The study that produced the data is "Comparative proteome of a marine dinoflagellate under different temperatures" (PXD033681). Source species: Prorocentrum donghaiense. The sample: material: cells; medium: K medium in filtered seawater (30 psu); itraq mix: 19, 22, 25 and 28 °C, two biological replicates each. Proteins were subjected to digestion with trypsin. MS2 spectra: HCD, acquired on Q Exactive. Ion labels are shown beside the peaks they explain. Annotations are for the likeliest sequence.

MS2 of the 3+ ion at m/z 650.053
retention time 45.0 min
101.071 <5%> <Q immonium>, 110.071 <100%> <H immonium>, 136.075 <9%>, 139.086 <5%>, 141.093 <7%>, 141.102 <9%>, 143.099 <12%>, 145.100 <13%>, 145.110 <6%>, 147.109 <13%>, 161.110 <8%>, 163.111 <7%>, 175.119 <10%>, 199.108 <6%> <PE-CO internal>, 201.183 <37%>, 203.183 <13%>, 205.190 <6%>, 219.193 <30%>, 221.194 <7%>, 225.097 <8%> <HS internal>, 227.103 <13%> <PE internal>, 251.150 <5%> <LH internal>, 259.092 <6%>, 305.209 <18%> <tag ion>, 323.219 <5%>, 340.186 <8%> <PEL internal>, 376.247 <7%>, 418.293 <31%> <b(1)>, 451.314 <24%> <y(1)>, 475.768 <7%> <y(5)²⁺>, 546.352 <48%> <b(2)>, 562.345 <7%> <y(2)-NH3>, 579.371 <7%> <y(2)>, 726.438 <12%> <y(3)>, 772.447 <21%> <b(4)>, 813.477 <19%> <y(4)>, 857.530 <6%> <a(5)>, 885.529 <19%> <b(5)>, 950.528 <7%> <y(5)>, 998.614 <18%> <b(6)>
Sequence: (itraq8)-LQPELLHSFQK(itraq8)
P(correct): 0.99
Mods: an iTRAQ 8-plex tag on the N-terminus and an iTRAQ 8-plex tag on K11
Formula: C76[13C]14H146N22[15N]2O23
Theoretical neutral mass: 1947.1403 Da
Bonds covered: 9 of 10
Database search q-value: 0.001
Source protein: fructose-bisphosphate aldolase (PCOR1329_LOCUS72216, A0ABN9X038)
Position in protein: 246-256
Neutral mass: 1947.137 Da